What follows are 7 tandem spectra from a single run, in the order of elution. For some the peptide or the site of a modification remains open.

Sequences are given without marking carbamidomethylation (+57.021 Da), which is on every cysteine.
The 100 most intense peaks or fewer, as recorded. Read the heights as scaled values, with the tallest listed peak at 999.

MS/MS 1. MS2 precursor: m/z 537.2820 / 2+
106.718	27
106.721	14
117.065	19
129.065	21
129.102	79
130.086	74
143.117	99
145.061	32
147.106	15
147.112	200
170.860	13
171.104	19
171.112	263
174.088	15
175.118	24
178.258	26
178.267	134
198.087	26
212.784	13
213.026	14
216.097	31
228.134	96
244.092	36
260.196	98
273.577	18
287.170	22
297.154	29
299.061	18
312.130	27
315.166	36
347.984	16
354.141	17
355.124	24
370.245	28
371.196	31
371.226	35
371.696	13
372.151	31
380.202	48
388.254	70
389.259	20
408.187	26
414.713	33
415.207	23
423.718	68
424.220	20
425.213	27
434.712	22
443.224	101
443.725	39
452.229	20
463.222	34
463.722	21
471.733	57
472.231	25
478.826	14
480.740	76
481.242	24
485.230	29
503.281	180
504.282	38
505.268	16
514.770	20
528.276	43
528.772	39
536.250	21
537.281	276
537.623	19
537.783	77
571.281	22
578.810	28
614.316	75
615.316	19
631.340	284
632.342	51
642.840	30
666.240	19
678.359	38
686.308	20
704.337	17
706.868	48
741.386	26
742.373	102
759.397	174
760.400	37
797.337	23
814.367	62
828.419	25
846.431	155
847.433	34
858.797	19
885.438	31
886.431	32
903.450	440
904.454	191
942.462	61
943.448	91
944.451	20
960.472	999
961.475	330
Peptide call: LGGSQQDQIK
Certainty: firm
Theoretical neutral mass: 1072.5513 Da | Mass error: -1.7 ppm | Intensity explained: 86% | Backbone bonds with an ion: 9 of 9 | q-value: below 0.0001 | Source protein: Transaldolase (TALDO1, A0A096N709)
Assigned peaks: 147.112 y1+, 260.196 y2+, 388.254 y3+, 503.281 y4+, 631.340 y5+, 759.397 y6+, 380.202 y6++, 846.431 y7+, 423.718 y7++, 903.450 y8+, 452.229 y8++, 960.472 y9+, 480.740 y9++, 171.112 b2+, 228.134 b3+, 315.166 b4+, 443.224 b5+, 571.281 b6+, 686.308 b7+, 814.367 b8+, 129.102 y1-H2O+, 130.086 y1-NH3+, 370.245 y3-H2O+, 371.226 y3-NH3+, 614.316 y5-NH3+, 741.386 y6-H2O+, 742.373 y6-NH3+, 371.196 y6-H2O++, 828.419 y7-H2O+, 414.713 y7-H2O++, 415.207 y7-NH3++, 885.438 y8-H2O+, 886.431 y8-NH3+, 942.462 y9-H2O+, 943.448 y9-NH3+, 471.733 y9-H2O++, 297.154 b4-H2O+, 425.213 b5-H2O+, 797.337 b8-NH3+, 143.117 a2+, 287.170 a4+, 528.276 prec-H2O++, 537.281 prec++, 117.065 internal GS-CO, 145.061 internal GS, 198.087 internal SQ-H2O, 216.097 internal SQ, 244.092 internal QD, 372.151 internal QQD, 371.696 y6-H2O++ isotope, 389.259 y3+ isotope, 424.220 y7++ isotope, 472.231 y9-H2O++ isotope, 481.242 y9++ isotope, 504.282 y4+ isotope, 537.783 prec++ isotope, 615.316 y5-NH3+ isotope, 632.342 y5+ isotope, 760.400 y6+ isotope, 847.433 y7+ isotope, 904.454 y8+ isotope, 944.451 y9-NH3+ isotope, 961.475 y9+ isotope

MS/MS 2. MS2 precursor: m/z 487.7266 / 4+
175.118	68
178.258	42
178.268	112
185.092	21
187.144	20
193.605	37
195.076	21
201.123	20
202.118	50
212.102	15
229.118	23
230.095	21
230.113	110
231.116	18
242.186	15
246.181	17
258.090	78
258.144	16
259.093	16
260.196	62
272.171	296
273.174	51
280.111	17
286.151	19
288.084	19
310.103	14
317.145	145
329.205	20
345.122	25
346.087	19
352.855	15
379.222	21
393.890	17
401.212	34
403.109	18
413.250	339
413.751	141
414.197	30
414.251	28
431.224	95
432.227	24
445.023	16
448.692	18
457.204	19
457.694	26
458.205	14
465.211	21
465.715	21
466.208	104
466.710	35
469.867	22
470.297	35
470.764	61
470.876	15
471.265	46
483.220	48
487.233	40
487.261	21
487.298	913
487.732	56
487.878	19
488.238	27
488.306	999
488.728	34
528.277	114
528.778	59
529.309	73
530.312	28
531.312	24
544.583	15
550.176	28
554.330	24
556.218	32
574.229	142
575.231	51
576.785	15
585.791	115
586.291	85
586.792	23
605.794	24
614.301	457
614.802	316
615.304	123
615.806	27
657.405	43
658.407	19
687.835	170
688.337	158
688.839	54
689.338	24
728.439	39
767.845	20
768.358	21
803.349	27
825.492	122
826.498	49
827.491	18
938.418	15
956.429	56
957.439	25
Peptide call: TQSPCFGDDDPAKKEPR
Certainty: firm
Theoretical neutral mass: 1946.8792 Da | Mass error: -1.0 ppm | Intensity explained: 56% | Backbone bonds with an ion: 15 of 16 | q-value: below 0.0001
Assigned peaks: 175.118 y1+, 272.171 y2+, 401.212 y3+, 529.309 y4+, 657.405 y5+, 329.205 y5++, 728.439 y6+, 825.492 y7+, 413.250 y7++, 470.764 y8++, 528.277 y9++, 585.791 y10++, 614.301 y11++, 687.835 y12++, 767.845 y13++, 544.583 y14+++, 230.113 b2+, 317.145 b3+, 414.197 b4+, 574.229 b5+, 576.785 y10-H2O++, 212.102 b2-H2O+, 556.218 b5-H2O+, 202.118 a2+, 483.220 prec-H2O++++, 185.092 internal SP, 230.095 internal PC-CO, 258.090 internal PC, 258.144 internal KE, 288.084 internal GDD, 345.122 internal SPC, 346.087 internal DDD, 403.109 internal GDDD, 554.330 internal PAKKE, 231.116 b2+ isotope, 259.093 internal PC isotope, 273.174 y2+ isotope, 413.751 y7++ isotope, 414.251 y7++ 2nd isotope, 471.265 y8++ isotope, 528.778 y9++ isotope, 530.312 y4+ isotope, 575.231 b5+ isotope, 586.291 y10++ isotope, 586.792 y10++ 2nd isotope, 614.802 y11++ isotope, 615.304 y11++ 2nd isotope, 615.806 y11++ 3rd isotope, 658.407 y5+ isotope, 688.337 y12++ isotope, 688.839 y12++ 2nd isotope, 689.338 y12++ 3rd isotope, 826.498 y7+ isotope

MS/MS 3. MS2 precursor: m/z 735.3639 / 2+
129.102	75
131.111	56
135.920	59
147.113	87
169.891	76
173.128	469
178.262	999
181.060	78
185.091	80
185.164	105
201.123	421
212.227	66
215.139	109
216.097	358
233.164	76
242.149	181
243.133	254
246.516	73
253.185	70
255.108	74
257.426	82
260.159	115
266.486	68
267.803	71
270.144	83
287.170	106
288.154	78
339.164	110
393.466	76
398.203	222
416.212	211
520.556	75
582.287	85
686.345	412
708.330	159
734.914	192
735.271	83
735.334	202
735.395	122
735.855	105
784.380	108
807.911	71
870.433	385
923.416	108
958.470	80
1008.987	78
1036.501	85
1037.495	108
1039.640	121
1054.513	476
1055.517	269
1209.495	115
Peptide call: SLSQPSPSPAGGGSQL
Certainty: good
Theoretical neutral mass: 1468.7158 Da | Mass error: -1.7 ppm | Intensity explained: 52% | Backbone bonds with an ion: 6 of 15 | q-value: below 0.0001 | Source protein: RAD21 cohesin complex component like 1 (RAD21L1, A0A096NV48)
Assigned peaks: 260.159 y2+, 686.345 y8+, 870.433 y10+, 1054.513 y12+, 201.123 b2+, 288.154 b3+, 416.212 b4+, 784.380 b8+, 242.149 y2-H2O+, 243.133 y2-NH3+, 1036.501 y12-H2O+, 1037.495 y12-NH3+, 270.144 b3-H2O+, 398.203 b4-H2O+, 582.287 b6-H2O+, 173.128 a2+, 185.091 internal PS, 216.097 internal SQ, 1055.517 y12+ isotope

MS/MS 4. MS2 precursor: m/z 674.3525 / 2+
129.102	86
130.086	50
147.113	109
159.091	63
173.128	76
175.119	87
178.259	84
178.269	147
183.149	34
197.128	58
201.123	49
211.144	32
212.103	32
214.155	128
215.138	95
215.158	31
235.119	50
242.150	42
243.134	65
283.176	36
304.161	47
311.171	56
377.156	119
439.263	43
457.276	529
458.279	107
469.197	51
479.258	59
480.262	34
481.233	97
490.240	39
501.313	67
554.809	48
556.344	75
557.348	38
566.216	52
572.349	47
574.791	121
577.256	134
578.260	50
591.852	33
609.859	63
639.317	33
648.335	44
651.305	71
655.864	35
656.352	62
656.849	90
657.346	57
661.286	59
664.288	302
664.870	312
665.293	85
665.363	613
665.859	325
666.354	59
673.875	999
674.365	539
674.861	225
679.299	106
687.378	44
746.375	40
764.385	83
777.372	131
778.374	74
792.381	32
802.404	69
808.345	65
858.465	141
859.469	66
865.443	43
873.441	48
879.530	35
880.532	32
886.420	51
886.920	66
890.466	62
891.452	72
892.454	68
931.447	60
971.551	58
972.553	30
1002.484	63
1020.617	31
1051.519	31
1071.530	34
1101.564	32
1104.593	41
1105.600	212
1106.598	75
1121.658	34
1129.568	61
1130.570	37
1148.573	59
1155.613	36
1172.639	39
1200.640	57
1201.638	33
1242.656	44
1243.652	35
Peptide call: [Gln->pyro-Glu]-QQHIEQLLAER
Certainty: good
Theoretical neutral mass: 1346.6943 Da | Mass error: -2.8 ppm | Intensity explained: 7% | Backbone bonds with an ion: 5 of 10 | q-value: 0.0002
Assigned peaks: 175.119 y1+, 304.161 y2+, 858.465 y7+, 971.551 y8+, 554.809 y9++, 377.156 b3+, 490.240 b4+, 212.103 a2+, 859.469 y7+ isotope, 972.553 y8+ isotope

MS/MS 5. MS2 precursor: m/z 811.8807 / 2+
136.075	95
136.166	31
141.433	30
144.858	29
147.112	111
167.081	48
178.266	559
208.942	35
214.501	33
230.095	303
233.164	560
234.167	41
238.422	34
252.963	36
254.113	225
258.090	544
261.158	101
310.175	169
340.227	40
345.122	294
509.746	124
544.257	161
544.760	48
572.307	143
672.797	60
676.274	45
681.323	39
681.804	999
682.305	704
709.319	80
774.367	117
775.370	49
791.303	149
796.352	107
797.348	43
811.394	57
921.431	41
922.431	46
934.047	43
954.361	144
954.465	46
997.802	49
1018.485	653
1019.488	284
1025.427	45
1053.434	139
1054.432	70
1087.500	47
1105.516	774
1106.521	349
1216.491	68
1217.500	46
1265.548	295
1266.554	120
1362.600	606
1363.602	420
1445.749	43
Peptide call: FIPCSPFSDYVYK
Certainty: firm
Theoretical neutral mass: 1621.7487 Da | Mass error: -1.1 ppm | Intensity explained: 79% | Backbone bonds with an ion: 9 of 12 | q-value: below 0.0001 | Source protein: Dihydropyrimidinase like 3 (DPYSL3, A0A096N832)
Assigned peaks: 147.112 y1+, 310.175 y2+, 572.307 y4+, 774.367 y6+, 921.431 y7+, 1018.485 y8+, 509.746 y8++, 1105.516 y9+, 1265.548 y10+, 1362.600 y11+, 681.804 y11++, 261.158 b2+, 1087.500 y9-H2O+, 544.257 y9-H2O++, 672.797 y11-H2O++, 233.164 a2+, 230.095 internal PC-CO, 258.090 internal PC, 345.122 internal PCS, 676.274 internal PCSPFS, 709.319 internal PFSDYV, 136.075 Imm-Y, 234.167 a2+ isotope, 544.760 y9-H2O++ isotope, 682.305 y11++ isotope, 775.370 y6+ isotope, 922.431 y7+ isotope, 1019.488 y8+ isotope, 1106.521 y9+ isotope, 1266.554 y10+ isotope, 1363.602 y11+ isotope

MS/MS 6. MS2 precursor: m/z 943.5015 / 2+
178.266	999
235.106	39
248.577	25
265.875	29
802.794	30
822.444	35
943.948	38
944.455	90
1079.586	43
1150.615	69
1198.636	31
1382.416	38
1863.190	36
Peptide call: AYVTTSIASVAGLTAAAYR
Certainty: tentative
Assigned peaks: 822.444 y8+, 1079.586 y11+, 1150.615 y12+, 235.106 b2+

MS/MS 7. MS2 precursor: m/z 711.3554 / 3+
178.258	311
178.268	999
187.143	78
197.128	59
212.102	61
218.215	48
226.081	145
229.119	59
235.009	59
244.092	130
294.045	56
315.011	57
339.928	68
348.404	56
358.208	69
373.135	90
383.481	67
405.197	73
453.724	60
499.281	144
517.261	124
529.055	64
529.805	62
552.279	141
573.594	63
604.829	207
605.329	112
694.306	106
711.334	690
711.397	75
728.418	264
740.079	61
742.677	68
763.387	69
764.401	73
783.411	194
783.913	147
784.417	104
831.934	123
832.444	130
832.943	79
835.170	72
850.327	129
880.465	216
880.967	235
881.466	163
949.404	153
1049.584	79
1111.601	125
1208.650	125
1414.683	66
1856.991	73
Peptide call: [Acetyl]-SNEPPPPYPGGPTAPLLEEK
Certainty: good
Theoretical neutral mass: 2131.0474 Da | Mass error: -1.4 ppm | Intensity explained: 40% | Backbone bonds with an ion: 9 of 19 | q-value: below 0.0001 | Source protein: Cell death-inducing p53-target protein 1 (CDIP1, A0A096NLF3)
Assigned peaks: 405.197 y3+, 728.418 y6+, 499.281 y9++, 1111.601 y11+, 1208.650 y12+, 604.829 y12++, 783.411 y15++, 831.934 y16++, 880.465 y17++, 244.092 b2+, 373.135 b3+, 226.081 b2-H2O+, 212.102 internal PGG, 552.279 internal PPPPY, 605.329 y12++ isotope, 783.913 y15++ isotope, 784.417 y15++ 2nd isotope, 880.967 y17++ isotope, 881.466 y17++ 2nd isotope

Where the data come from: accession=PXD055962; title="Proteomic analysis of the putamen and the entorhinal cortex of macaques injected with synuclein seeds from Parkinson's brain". Baboons were injected in the striatum with small or large alpha-synuclein proteopathic seeds purified from Parkinson's disease brains to study prion-like spreading in primates. Proteomics of the putamen (local) and entorhinal cortex (distant) was performed to assess temporal and spatial responses to seed injection. Proteins were digested with trypsin. For these measurements the instrument was Orbitrap Fusion Lumos and fragmentation was done by HCD.